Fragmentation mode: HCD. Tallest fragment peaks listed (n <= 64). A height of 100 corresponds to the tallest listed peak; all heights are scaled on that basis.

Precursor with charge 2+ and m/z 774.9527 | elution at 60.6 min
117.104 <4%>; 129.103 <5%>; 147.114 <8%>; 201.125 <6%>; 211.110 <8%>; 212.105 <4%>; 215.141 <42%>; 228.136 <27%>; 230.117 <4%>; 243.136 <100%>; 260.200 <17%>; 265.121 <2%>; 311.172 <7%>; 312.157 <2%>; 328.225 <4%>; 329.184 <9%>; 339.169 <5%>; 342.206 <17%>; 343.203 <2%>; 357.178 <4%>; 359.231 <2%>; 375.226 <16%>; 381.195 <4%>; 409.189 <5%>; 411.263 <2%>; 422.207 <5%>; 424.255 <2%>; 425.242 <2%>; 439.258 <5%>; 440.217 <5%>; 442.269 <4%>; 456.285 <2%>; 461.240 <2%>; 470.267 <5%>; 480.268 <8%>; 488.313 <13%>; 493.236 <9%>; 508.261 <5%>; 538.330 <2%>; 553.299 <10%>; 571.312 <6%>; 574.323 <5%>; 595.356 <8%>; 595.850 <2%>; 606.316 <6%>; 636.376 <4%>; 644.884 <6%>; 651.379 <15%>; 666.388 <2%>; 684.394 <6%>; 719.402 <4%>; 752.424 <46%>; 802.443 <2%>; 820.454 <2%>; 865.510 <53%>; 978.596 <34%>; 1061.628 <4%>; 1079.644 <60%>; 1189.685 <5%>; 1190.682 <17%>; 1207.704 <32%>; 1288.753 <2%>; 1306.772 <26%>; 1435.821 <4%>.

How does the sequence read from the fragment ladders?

The precursor, m/z 774.9527 with charge state 2+, has neutral mass 1547.891 Da.

y ions: C-terminus first, starting mass water plus a proton (19.018):
y1 147.114: +128.096 = K
y2 260.200: +113.086 = L/I
y3 375.226: +115.026 = D
y4 488.313: +113.087 = L/I
y5 651.379: +163.066 = Y
y6 752.424: +101.045 = T
y7 865.510: +113.086 = L/I
y8 978.596: +113.086 = L/I
y9 1079.644: +101.048 = T
y10 1207.704: +128.060 = Q
y11 1306.772: +99.068 = V
y12 1435.821: +129.049 = E
Taking the last y ion from MH+ leaves 113.08 = L/I

The b series is read from the N-terminus and starts from a proton (1.007):
b2 243.136: +242.129 = a gap that could be E + L/I, or K + N
b3 342.206: +99.070 = V
b4 470.267: +128.061 = Q
b5 571.312: +101.045 = T
b6 684.394: +113.082 = L/I

So the match is IEVQTLITYIDLK, and its mass works out to 1547.881 Da. Note that the steps do not separate L from I.

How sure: 99%
Peak identities:
  147.114 y1
  260.200 y2
  375.226 y3
  488.313 y4
  651.379 y5
  752.424 y6
  865.510 y7
  978.596 y8
  1079.644 y9
  1207.704 y10
  1306.772 y11
  1435.821 y12
  243.136 b2
  342.206 b3
  470.267 b4
  571.312 b5
  684.394 b6
  129.103 y1-H2O
  424.255 y7-H2O 2+
  1061.628 y9-H2O
  1189.685 y10-H2O
  1190.682 y10-NH3
  595.356 y10-H2O 2+
  1288.753 y11-H2O
  644.884 y11-H2O 2+
  553.299 b5-H2O
  666.388 b6-H2O
  215.141 a2
  442.269 a4
  212.105 int QT-H2O
  228.136 int VQ
  230.117 int QT
  265.121 int TY
  311.172 int VQT-H2O
  328.225 int TLI
  329.184 int VQT
  339.169 int EVQ-H2O
  343.203 int QTL
  357.178 int EVQ
  456.285 int QTLI
  493.236 int TYID